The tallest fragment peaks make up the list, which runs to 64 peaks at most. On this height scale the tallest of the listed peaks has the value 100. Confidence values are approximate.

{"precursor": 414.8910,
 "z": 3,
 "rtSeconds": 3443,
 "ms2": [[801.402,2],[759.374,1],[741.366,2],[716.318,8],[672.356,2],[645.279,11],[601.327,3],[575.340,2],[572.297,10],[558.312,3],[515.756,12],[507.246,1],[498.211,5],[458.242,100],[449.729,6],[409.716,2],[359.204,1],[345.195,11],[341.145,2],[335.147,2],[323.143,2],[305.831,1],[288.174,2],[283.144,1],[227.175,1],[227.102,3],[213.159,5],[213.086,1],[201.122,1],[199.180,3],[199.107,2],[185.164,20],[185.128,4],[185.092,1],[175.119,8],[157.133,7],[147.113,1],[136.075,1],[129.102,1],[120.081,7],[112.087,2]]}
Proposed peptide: VLDPENPFRR, probability 0.99
Modifications: none
Chemical formula: C55H87N17O16
Share of listed intensity explained: 79%
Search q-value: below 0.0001
From protein: Clathrin heavy chain (AXG93_2402s1260, A0A176VTJ1)
Order not shown by the fragments: P7-R9
Marked peaks: 112.087 = imm R-NH3 | 120.081 = imm F | 175.119 = y1 | 185.092 = internal-DP-CO | 185.164 = a2 | 199.107 = internal-PE-CO | 213.086 = internal-DP | 213.159 = b2 | 227.102 = internal-PE | 288.174 = y4++ | 305.831 = y7+++ | 341.145 = internal-PEN | 345.195 = y5++ | 409.716 = y6++ | 449.729 = y7-NH3++ | 458.242 = y7++ | 507.246 = y8-NH3++ | 515.756 = y8++ | 558.312 = y4-NH3 | 572.297 = y9++ | 575.340 = y4 | 672.356 = y5-NH3 | 741.366 = internal-PENPFR | 801.402 = y6-NH3

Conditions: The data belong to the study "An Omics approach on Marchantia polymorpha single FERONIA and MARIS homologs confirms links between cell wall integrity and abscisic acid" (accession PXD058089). Taxon: Marchantia polymorpha. Recorded for this sample: run type: fraction series; material: thallus with rhizoids; pooled conditions: Tak-1, Tak-2, Mpfer-1, Mpmri-1; extract: strong cation exchange fractionation; fraction: SCX fraction 8. Protease used: trypsin. These are HCD spectra acquired on Q Exactive Plus.